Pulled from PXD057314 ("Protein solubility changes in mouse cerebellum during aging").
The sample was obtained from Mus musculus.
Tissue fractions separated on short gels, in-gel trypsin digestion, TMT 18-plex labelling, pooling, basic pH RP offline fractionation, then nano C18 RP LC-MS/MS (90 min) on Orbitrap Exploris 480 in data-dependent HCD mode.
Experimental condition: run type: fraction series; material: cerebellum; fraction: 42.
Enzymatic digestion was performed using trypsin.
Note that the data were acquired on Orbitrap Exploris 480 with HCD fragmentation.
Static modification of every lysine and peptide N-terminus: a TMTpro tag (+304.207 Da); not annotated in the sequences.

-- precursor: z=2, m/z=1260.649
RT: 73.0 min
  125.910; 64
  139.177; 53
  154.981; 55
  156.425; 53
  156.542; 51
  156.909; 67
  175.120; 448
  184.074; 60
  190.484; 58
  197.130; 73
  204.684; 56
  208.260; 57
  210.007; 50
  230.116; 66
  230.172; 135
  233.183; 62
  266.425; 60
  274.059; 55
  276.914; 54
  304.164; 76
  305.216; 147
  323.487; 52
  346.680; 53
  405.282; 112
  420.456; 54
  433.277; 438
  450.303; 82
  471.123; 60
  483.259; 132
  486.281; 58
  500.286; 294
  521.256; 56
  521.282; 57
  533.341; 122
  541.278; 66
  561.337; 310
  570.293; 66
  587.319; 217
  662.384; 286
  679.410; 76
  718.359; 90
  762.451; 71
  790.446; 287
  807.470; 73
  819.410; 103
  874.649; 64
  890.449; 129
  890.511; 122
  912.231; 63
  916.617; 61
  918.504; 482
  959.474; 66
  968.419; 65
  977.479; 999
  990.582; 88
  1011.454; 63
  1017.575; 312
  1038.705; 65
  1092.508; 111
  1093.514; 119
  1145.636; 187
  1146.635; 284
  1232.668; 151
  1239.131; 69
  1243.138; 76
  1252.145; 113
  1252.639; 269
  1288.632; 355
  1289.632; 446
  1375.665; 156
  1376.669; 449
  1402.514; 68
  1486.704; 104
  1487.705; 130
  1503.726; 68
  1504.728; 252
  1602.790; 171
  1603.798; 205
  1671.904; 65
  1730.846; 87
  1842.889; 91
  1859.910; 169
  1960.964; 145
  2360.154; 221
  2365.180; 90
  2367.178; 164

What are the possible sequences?
QQTQQVQSPVDSATMSPVER
Confidence: high, 99%

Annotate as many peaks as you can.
[(175.12, "y1"), (197.13, "PV internal"), (230.12, "QT internal"), (304.16, "y2"), (305.22, "cleaved tag"), (405.28, "a1"), (433.28, "b1"), (483.26, "y4-17"), (500.29, "y4"), (533.34, "a2"), (561.34, "b2"), (570.29, "y5-17"), (587.32, "y5"), (662.38, "b3"), (718.36, "y6"), (762.45, "a4"), (790.45, "b4"), (819.41, "y7"), (890.45, "y8"), (890.51, "a5"), (918.50, "b5"), (959.47, "y9-18"), (977.48, "y9"), (1017.58, "b6"), (1092.51, "y10"), (1093.51, "y10 isotope"), (1145.64, "b7"), (1232.67, "b8"), (1252.15, "p-17(2+)"), (1252.64, "p-17(2+) isotope"), (1288.63, "y12"), (1289.63, "y12 isotope"), (1375.67, "y13"), (1486.70, "y14-17"), (1487.71, "y14-17 isotope"), (1503.73, "y14"), (1602.79, "y15"), (1603.80, "y15 isotope"), (1730.85, "y16")]

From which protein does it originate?
RAS protein activator like 2 (Rasal2, E9PW37), residues 1086 to 1105.

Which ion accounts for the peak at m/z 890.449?
The ion y8 accounts for m/z 890.449: the last 8 residues (ATMSPVER), charge 1+.